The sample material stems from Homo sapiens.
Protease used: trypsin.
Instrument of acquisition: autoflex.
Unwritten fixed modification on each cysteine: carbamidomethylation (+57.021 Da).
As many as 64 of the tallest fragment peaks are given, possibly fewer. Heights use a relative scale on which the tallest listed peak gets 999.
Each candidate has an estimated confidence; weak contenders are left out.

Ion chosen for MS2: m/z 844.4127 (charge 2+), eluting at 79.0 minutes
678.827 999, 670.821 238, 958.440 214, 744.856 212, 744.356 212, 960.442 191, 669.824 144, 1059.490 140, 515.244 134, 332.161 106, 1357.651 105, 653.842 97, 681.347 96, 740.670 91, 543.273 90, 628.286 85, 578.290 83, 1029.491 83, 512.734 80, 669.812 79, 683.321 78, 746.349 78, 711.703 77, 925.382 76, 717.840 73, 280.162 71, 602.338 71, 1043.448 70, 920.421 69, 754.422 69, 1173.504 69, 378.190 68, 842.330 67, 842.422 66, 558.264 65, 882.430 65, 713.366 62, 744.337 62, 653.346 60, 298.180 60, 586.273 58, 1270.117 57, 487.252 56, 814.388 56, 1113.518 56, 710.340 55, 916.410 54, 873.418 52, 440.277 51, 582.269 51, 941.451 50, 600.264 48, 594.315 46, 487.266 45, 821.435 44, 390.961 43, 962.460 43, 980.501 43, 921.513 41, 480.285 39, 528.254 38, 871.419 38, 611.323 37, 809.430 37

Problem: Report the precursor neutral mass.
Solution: 1686.811 Da, calculated as (m/z − 1.00728) × 2.

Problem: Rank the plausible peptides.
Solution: SLMPSLTSGEVAHCAK, 99%

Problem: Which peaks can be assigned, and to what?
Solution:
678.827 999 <y13++>, 670.821 238 <?>, 958.440 214 <y9>, 744.856 212 <y14++ iso1>, 744.356 212 <y14++>, 960.442 191 <?>, 669.824 144 <y13-H2O++>, 1059.490 140 <y10>, 515.244 134 <y4>, 332.161 106 <b3>, 1357.651 105 <?>, 653.842 97 <?>, 681.347 96 <?>, 740.670 91 <?>, 543.273 90 <internal PSLTSG>, 628.286 85 <?>, 578.290 83 <?>, 1029.491 83 <?>, 512.734 80 <?>, 669.812 79 <?>, 683.321 78 <?>, 746.349 78 <?>, 711.703 77 <?>, 925.382 76 <?>, 717.840 73 <?>, 280.162 71 <?>, 602.338 71 <?>, 1043.448 70 <?>, 920.421 69 <?>, 754.422 69 <?>, 1173.504 69 <?>, 378.190 68 <?>, 842.330 67 <?>, 842.422 66 <?>, 558.264 65 <?>, 882.430 65 <?>, 713.366 62 <?>, 744.337 62 <?>, 653.346 60 <?>, 298.180 60 <?>, 586.273 58 <y5>, 1270.117 57 <?>, 487.252 56 <?>, 814.388 56 <y7>, 1113.518 56 <?>, 710.340 55 <?>, 916.410 54 <?>, 873.418 52 <?>, 440.277 51 <?>, 582.269 51 <?>, 941.451 50 <?>, 600.264 48 <?>, 594.315 46 <?>, 487.266 45 <?>, 821.435 44 <?>, 390.961 43 <?>, 962.460 43 <?>, 980.501 43 <?>, 921.513 41 <?>, 480.285 39 <?>, 528.254 38 <?>, 871.419 38 <y8>, 611.323 37 <b6-H2O>, 809.430 37 <?>